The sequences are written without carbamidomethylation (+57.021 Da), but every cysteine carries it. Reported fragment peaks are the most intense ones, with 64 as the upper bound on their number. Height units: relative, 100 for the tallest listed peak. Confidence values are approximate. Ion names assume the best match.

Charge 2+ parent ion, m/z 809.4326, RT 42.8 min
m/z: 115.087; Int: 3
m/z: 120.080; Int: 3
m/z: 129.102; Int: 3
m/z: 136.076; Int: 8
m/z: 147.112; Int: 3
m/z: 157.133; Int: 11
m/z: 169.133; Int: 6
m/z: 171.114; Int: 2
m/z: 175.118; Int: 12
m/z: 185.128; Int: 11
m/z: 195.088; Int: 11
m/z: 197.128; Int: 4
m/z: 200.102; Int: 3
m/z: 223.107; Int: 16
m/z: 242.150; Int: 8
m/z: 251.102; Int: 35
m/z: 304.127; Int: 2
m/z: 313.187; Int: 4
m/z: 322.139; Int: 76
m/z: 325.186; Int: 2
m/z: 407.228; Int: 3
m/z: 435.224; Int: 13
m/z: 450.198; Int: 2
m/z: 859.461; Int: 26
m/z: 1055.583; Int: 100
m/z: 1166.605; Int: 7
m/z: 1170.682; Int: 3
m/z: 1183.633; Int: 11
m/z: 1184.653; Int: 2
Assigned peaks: 175.118 y1 +R | 859.461 y8 | 1055.583 y10 +PV | 1183.633 y11 +Q | 251.102 b2 +SY | 322.139 b3 +A | 435.224 b4 +L | 1166.605 y11-NH3 | 304.127 b3-H2O | 223.107 a2 | 407.228 a4 | 157.133 internal AL-CO | 169.133 internal PV-CO | 185.128 internal AL | 197.128 internal PV | 200.102 internal QA | 242.150 internal LQ | 313.187 internal ALQ | 325.186 internal QPV | 136.076 immonium Y
Peptide: SYALQPVPSTQASIR
Probability correct: 0.90
Elemental formula: C71H116N20O23 | Calculated mass: 1616.8522 Da | Precursor error: -1.0 ppm | Matched intensity: 92% | Backbone bonds with an ion: 6 of 14 | Protein match: Putative membrane protein IgaA homolog (yrfF, P45800) | Protein's organism: Escherichia coli | Order taken from the database: S1-Y2, P6-V7, P8-I14

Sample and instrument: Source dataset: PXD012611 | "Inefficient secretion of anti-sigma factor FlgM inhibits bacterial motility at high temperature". Species: Escherichia coli. Recorded for this sample: run type: fraction series; material: cells; pool: peptides of all growth temperatures (37°C and 42°C); extract: high pH reversed-phase peptide fraction. Protease for the digest: trypsin. The instrument in this experiment was Q Exactive.